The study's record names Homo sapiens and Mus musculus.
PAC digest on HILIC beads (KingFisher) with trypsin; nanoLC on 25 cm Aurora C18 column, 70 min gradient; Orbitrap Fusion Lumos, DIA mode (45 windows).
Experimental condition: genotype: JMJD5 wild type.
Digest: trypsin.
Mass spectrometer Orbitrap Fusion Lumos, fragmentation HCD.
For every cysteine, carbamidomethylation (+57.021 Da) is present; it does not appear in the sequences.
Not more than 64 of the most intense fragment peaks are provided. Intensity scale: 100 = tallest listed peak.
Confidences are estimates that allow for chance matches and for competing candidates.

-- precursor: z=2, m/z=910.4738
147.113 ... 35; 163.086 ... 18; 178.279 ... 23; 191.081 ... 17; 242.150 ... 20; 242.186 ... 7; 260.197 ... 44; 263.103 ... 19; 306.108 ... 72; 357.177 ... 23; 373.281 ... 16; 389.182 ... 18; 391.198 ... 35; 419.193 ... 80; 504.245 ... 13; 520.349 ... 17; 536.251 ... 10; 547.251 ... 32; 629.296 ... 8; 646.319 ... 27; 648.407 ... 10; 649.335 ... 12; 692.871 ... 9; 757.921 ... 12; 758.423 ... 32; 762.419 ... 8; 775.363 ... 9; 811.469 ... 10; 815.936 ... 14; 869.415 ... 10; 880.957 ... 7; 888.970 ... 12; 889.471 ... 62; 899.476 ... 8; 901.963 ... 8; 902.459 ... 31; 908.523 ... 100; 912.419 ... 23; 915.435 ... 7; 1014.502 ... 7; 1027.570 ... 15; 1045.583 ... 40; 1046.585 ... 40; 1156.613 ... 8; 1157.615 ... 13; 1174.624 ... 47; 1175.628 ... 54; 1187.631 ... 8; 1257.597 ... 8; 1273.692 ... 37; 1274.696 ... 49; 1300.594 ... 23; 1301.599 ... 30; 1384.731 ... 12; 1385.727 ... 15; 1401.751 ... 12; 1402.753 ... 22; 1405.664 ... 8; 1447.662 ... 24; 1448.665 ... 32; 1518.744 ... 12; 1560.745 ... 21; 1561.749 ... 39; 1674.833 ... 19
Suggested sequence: (+43.01)-FDLQVEHPYQFLLK
ID confidence: 85%
Close rivals: none of these [15%]
Modifications: carbamylation on the N-terminus | Monoisotopic mass: 1818.9305 Da | Error: +1.4 ppm | Intensity explained: 77% | Bonds covered: 13 of 13 | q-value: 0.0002 | Observed mass: 1818.933 Da
Fragment matches:
147.113 ... 35 "y1"; 163.086 ... 18 "a1"; 178.279 ... 23 "?"; 191.081 ... 17 "b1"; 242.150 ... 20 "LQ internal"; 242.186 ... 7 "y2-H2O"; 260.197 ... 44 "y2"; 263.103 ... 19 "?"; 306.108 ... 72 "b2"; 357.177 ... 23 "DLQ internal"; 373.281 ... 16 "y3"; 389.182 ... 18 "PYQ internal"; 391.198 ... 35 "a3"; 419.193 ... 80 "b3"; 504.245 ... 13 "?"; 520.349 ... 17 "y4"; 536.251 ... 10 "PYQF internal"; 547.251 ... 32 "b4"; 629.296 ... 8 "b5-NH3"; 646.319 ... 27 "b5"; 648.407 ... 10 "y5"; 649.335 ... 12 "PYQFL internal"; 692.871 ... 9 "y11-NH3^2"; 757.921 ... 12 "y12^2"; 758.423 ... 32 "?"; 762.419 ... 8 "PYQFLL internal"; 775.363 ... 9 "b6"; 811.469 ... 10 "y6"; 815.936 ... 14 "?"; 869.415 ... 10 "?"; 880.957 ... 7 "?"; 888.970 ... 12 "?"; 889.471 ... 62 "?"; 899.476 ... 8 "?"; 901.963 ... 8 "parent-NH3^2"; 902.459 ... 31 "?"; 908.523 ... 100 "y7"; 912.419 ... 23 "b7"; 915.435 ... 7 "?"; 1014.502 ... 7 "?"; 1027.570 ... 15 "?"; 1045.583 ... 40 "y8"; 1046.585 ... 40 "y8 isotope"; 1156.613 ... 8 "y9-H2O"; 1157.615 ... 13 "?"; 1174.624 ... 47 "y9"; 1175.628 ... 54 "y9 isotope"; 1187.631 ... 8 "?"; 1257.597 ... 8 "?"; 1273.692 ... 37 "y10"; 1274.696 ... 49 "y10 isotope"; 1300.594 ... 23 "b10"; 1301.599 ... 30 "b10 isotope"; 1384.731 ... 12 "y11-NH3"; 1385.727 ... 15 "y11-NH3 isotope"; 1401.751 ... 12 "y11"; 1402.753 ... 22 "?"; 1405.664 ... 8 "?"; 1447.662 ... 24 "b11"; 1448.665 ... 32 "b11 isotope"; 1518.744 ... 12 "?"; 1560.745 ... 21 "b12"; 1561.749 ... 39 "b12 isotope"; 1674.833 ... 19 "?"